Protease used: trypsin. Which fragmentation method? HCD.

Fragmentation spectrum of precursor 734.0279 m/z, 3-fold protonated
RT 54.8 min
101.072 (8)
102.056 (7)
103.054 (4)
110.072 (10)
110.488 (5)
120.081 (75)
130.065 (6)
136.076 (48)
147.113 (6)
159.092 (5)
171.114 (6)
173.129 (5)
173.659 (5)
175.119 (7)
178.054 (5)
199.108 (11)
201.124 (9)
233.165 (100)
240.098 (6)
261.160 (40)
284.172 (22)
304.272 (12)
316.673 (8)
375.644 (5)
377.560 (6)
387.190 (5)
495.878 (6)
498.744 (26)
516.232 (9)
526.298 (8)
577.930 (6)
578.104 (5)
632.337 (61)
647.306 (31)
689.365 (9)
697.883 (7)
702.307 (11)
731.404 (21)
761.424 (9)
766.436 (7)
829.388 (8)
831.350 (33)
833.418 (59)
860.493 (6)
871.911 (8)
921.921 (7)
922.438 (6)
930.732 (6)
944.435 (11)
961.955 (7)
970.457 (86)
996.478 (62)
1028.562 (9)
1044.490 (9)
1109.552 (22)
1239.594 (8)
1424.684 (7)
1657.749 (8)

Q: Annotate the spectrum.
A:
102.056 Imm-E
110.072 Imm-H
120.081 Imm-F
136.076 Imm-Y
147.113 y1+
159.092 Imm-W
171.114 internal PT-CO
199.108 internal PT
233.165 a2+
261.160 b2+
284.172 y2+
498.744 y8++
516.232 internal PTSET
526.298 y4+
647.306 y16+++
689.365 y5+
702.307 internal PTSETW
833.418 y7+
921.921 y15++
961.955 y16-NH3++
970.457 y16++
996.478 y8+
1109.552 y9+
1424.684 b12+

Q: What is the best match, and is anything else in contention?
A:
- IFPTSETWEIYGSYLEHK | very strong, 99%